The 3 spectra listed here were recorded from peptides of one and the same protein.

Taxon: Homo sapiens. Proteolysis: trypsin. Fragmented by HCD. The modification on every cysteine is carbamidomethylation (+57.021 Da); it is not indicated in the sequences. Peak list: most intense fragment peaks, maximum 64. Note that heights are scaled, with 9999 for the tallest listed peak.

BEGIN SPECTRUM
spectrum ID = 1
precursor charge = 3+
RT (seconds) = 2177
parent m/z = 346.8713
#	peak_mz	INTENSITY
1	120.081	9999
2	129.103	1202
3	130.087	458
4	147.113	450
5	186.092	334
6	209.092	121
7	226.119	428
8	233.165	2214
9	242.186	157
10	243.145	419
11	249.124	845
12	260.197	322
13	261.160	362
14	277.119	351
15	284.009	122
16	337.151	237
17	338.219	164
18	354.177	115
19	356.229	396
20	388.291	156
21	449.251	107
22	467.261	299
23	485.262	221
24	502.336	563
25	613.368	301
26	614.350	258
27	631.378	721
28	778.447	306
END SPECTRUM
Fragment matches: 120.081 is imm(F); 129.103 is y1-H2O; 130.087 is y1-NH3; 147.113 is y1; 233.165 is a2; 242.186 is y2-H2O; 243.145 is internal-NK; 249.124 is internal-FE-CO; 260.197 is y2; 261.160 is b2; 277.119 is internal-FE; 356.229 is internal-NKL; 388.291 is y3; 502.336 is y4; 613.368 is y5-H2O; 614.350 is y5-NH3; 631.378 is y5; 778.447 is y6
Proposed sequence: FLFENKLK
Reliability: 99%

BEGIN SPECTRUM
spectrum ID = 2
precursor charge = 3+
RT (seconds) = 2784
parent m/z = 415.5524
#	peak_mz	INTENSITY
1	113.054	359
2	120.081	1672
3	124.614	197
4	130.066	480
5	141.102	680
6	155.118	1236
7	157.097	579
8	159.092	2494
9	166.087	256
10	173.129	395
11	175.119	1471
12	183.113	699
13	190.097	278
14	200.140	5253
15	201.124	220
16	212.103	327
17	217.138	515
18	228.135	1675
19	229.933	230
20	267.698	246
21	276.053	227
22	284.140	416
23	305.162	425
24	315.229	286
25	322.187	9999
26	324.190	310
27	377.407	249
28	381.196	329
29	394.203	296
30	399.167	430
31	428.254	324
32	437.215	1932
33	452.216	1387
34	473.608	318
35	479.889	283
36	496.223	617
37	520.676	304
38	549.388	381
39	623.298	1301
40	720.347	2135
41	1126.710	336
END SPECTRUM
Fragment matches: 120.081 is imm(F); 159.092 is imm(W); 173.129 is internal-IS-CO; 175.119 is y1; 183.113 is internal-IS-H2O; 200.140 is a2; 201.124 is internal-IS; 228.135 is b2; 284.140 is internal-PW; 305.162 is y2-NH3; 322.187 is y2; 324.190 is b3-NH3; 381.196 is internal-PPW; 399.167 is internal-PWD; 428.254 is b4; 437.215 is y3; 496.223 is internal-PPWD; 623.298 is y4; 720.347 is y5
Proposed sequence: NIISPPWDFR
Reliability: 99%

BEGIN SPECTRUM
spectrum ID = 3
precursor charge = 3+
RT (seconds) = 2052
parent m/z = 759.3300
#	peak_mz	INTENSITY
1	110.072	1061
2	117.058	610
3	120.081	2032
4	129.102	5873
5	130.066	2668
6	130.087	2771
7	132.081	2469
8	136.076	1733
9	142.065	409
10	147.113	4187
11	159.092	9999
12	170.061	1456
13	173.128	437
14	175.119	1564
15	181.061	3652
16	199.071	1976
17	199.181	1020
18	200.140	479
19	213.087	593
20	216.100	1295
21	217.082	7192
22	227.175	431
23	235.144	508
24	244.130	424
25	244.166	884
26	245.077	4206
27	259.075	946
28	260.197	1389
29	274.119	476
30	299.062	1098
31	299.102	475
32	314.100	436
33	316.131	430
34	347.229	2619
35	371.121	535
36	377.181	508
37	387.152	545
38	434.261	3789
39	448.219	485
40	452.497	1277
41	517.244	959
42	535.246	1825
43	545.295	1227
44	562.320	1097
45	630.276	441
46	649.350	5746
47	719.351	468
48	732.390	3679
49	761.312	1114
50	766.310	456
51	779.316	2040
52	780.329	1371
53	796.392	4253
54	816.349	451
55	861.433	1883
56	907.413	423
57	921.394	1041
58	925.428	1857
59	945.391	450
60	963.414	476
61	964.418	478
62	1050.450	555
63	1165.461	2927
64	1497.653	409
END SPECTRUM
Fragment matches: 120.081 is imm(F); 129.102 is y1-H2O; 130.087 is y1-NH3; 147.113 is y1; 159.092 is imm(W); 213.087 is internal-DP; 216.100 is internal-SQ; 217.082 is a2; 244.130 is internal-KD; 245.077 is b2; 260.197 is y2; 314.100 is b3-H2O; 316.131 is internal-WE; 347.229 is y3; 371.121 is b4-H2O; 387.152 is internal-DPSS; 434.261 is y4; 448.219 is internal-GFKD; 545.295 is y5-NH3; 562.320 is y5; 649.350 is y6; 732.390 is y7-CH4SO; 761.312 is b7-H2O; 779.316 is b7; 796.392 is y7; 861.433 is y8-CH4SO; 907.413 is y8-H2O; 925.428 is y8; 945.391 is b9-H2O; 963.414 is b9; 964.418 is y17-NH3 2+; 1050.450 is b10; 1165.461 is b11; 1497.653 is y13
Proposed sequence: DESGFKDPSSDWEM[+15.9949]SQSSIK
Reliability: 99%

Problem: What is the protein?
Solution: Cell division cycle protein 16 homolog (CDC16, Q13042).

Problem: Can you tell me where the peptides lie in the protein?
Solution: DESGFKDPSSDWEMSQSSIK (110-129), FLFENKLK (203-210), NIISPPWDFR (557-566).

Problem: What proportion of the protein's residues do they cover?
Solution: The coverage comes to 38 of 620 residues, or 6%.